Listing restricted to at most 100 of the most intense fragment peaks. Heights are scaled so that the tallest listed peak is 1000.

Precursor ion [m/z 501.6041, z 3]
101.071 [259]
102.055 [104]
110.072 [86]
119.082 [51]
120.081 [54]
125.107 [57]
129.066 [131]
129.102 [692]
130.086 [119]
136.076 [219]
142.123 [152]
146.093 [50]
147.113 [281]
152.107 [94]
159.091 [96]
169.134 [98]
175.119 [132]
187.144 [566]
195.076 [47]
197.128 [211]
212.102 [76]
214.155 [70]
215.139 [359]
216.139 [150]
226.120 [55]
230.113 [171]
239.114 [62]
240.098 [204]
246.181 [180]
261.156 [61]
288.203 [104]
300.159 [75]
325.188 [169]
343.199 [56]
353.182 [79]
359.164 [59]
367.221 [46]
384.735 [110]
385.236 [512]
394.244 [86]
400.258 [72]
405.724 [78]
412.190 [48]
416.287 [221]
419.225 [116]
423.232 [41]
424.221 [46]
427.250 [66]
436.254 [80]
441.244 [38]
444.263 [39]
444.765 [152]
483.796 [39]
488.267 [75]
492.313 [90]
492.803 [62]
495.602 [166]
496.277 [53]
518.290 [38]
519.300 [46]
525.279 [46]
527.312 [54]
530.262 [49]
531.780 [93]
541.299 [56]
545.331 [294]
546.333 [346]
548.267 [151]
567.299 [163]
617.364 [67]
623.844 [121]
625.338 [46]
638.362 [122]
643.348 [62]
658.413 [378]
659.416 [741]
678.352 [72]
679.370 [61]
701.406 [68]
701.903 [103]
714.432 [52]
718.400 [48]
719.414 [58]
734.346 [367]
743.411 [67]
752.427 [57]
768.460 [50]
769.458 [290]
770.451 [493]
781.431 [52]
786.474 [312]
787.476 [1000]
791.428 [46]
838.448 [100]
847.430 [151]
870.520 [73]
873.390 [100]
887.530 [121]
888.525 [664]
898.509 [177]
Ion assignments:
* 101.071 = a1
* 102.055 = imm. E
* 129.102 = y1-H2O
* 130.086 = y1-NH3
* 147.113 = y1
* 159.091 = imm. W
* 239.114 = b2-H2O
* 240.098 = b2-NH3
* 261.156 = y2
* 353.182 = b3-NH3
* 359.164 = y6-NH3++
* 385.236 = b7++
* 400.258 = internal-LASK
* 419.225 = y4
* 423.232 = b4-H2O
* 424.221 = y7++
* 441.244 = b4
* 488.267 = y8++
* 495.602 = prec-H2O+++
* 530.262 = y5-H2O
* 531.780 = y9++
* 548.267 = y5
* 567.299 = y10++
* 623.844 = y11++
* 638.362 = b6-H2O
* 734.346 = y6
* 752.427 = b7-NH3
* 769.458 = b7
* 847.430 = y7
Sequence: QQLASKIWESANK
Assignment confidence: 99%
Modified residues: none; Formula: C66H107N19O21; Mass error: +1.0 ppm; Share of listed intensity explained: 31%
Likely co-fragmented peptide: LTQIEGIVK [z=2] - b2 215.139, y2 246.181, b3 343.199, y4 416.287, y5 545.331, y6 658.413, y7 786.474

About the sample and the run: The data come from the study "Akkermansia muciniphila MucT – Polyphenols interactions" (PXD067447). The sample was sourced from Akkermansia muciniphila ATCC BAA-835. Experimental condition: strain: MucT (ATCC BAA-835); material: cells; medium: basal medium; treatment: vehicle control; time: 21 h. Cleavage enzyme: trypsin. The fragmentation method was HCD, and the measurements were made on Orbitrap Exploris 480.